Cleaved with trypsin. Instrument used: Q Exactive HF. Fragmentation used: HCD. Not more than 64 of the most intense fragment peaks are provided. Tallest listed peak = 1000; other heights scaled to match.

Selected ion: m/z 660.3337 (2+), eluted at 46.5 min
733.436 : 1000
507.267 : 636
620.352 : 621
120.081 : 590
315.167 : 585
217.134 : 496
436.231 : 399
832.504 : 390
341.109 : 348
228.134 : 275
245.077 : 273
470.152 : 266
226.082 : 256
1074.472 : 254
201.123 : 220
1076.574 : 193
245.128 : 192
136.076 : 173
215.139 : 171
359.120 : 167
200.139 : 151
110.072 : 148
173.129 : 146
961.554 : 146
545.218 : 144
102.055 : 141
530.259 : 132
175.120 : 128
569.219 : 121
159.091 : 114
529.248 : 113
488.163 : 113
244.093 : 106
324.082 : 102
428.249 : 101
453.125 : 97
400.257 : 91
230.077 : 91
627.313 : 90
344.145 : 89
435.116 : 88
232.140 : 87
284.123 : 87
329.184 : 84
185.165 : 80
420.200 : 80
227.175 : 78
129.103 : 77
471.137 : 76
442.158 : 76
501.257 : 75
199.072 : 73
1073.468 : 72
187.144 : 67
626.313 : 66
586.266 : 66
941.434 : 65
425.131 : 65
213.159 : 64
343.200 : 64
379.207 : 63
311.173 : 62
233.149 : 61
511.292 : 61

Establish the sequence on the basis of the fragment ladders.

Precursor m/z 660.3337, charge 2+, neutral mass 1318.653 Da.

y series | from C-terminus | start H2O + H+ (19.018):
y1 175.120: +156.102 = R
y2 232.140: +57.020 = G
y3 379.207: +147.067 = F
y4 436.231: +57.024 = G
y5 507.267: +71.036 = A
y6 620.352: +113.085 = L/I
y7 733.436: +113.084 = L/I
y8 832.504: +99.068 = V
y9 961.554: +129.050 = E
y10 1076.574: +115.020 = D
End of the y ladder to MH+: 243.09 = a gap consistent with D + Q, or E + N, or G + W

b series, N-terminal residue first, counted from a proton (1.007):
b2 244.093: +243.086 = a gap consistent with D + Q, or E + N, or G + W
b3 359.120: +115.027 = D
b4 488.163: +129.043 = E

Reading, N- to C-terminus: [gap 243.086]DEVLLAGFGR (unresolved stretches are given as masses). Mass does not tell L from I, so L stands for either.

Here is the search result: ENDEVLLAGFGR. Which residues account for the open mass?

The gap of 243.086 is EN, calculated 243.086.
Whole peptide: calculated 1318.652 Da, measured 1318.653.

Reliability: very high
Ion assignments:
a1	102.06
immonium F	120.08
y1	175.12
int VL-CO	185.17
int VL	213.16
b2-H2O	226.08
int LL	227.18
int ND	230.08
y2	232.14
b2	244.09
int DE	245.08
b3-H2O	341.11
int DEV	344.15
b3	359.12
y3	379.21
y4	436.23
b4-H2O	470.15
b4-NH3	471.14
b4	488.16
y5	507.27
b5-H2O	569.22
y6	620.35
y7	733.44
y8	832.50
y9	961.55
y10	1076.57